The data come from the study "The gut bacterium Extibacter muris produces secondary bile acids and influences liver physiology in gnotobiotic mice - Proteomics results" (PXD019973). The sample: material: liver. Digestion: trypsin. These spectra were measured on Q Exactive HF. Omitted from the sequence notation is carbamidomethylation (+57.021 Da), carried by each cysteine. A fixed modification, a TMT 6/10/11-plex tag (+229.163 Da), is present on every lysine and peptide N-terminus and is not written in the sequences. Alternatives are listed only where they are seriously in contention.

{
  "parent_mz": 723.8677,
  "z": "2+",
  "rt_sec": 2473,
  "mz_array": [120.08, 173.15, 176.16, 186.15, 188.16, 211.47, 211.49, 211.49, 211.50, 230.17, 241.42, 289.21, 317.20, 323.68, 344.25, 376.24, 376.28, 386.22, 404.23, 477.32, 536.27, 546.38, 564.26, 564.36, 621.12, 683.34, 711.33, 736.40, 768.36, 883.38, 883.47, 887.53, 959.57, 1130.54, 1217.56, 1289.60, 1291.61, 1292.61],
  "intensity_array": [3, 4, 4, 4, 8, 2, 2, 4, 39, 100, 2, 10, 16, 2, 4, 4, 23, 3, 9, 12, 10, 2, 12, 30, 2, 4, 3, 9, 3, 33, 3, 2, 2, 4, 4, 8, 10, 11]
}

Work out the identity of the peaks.
imm F (120.08), intact tag (230.17), a1 (289.21), b1 (317.20), a2 (376.24), y1 (376.28), b2-H2O (386.22), b2 (404.23), y2 (477.32), a3 (536.27), b3 (564.26), y3 (564.36), a4 (683.34), b4 (711.33), y5 (736.40), b5 (768.36), b6 (883.38), y6 (883.47), y8 (1130.54)

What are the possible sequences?
SSCFGDSTK
Chance of being right: 99%

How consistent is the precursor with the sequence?
Calc. m/z 723.8686, error -1.2 ppm.

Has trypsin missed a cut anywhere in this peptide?
It has none.

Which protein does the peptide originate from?
Selenium-binding protein 2 (Selenbp2, Q63836), residues 81 to 89; it is shared, with other genes numbering 1.

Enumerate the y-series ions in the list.
y1, y2, y3, y5, y6 and y8.